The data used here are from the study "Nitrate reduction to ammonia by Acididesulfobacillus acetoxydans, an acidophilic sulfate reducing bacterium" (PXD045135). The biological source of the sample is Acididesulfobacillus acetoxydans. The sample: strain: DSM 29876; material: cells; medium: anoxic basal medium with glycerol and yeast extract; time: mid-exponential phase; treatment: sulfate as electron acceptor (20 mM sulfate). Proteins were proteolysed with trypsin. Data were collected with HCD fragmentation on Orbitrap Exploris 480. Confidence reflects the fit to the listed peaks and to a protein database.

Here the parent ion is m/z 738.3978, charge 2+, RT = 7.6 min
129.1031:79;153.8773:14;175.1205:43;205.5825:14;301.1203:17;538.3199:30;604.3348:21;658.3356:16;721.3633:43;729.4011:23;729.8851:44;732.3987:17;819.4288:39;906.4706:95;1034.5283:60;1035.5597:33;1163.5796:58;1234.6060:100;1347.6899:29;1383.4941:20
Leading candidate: KLAEQSSQSTAGIR
Reliability: very strong, 99%
Alternatives: none found
Monoisotopic mass: 1474.7740 Da
Precursor error: +4.8 ppm
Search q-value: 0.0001
From protein: Methyl-accepting chemotaxis protein (MCP) signalling domain (DEACI_1067, A0A8S0WM98)
Residues: 520-533
Protein's organism: Acididesulfobacillus acetoxydans
Order taken from the database: S9-I13
Peak assignments:
m/z 175.1205: y1
m/z 604.3348: y6
m/z 732.3987: y7
m/z 819.4288: y8
m/z 906.4706: y9
m/z 1034.5283: y10
m/z 1163.5796: y11
m/z 1234.6060: y12
m/z 1347.6899: y13
m/z 729.4011: precursor-H2O++
m/z 729.8851: precursor-NH3++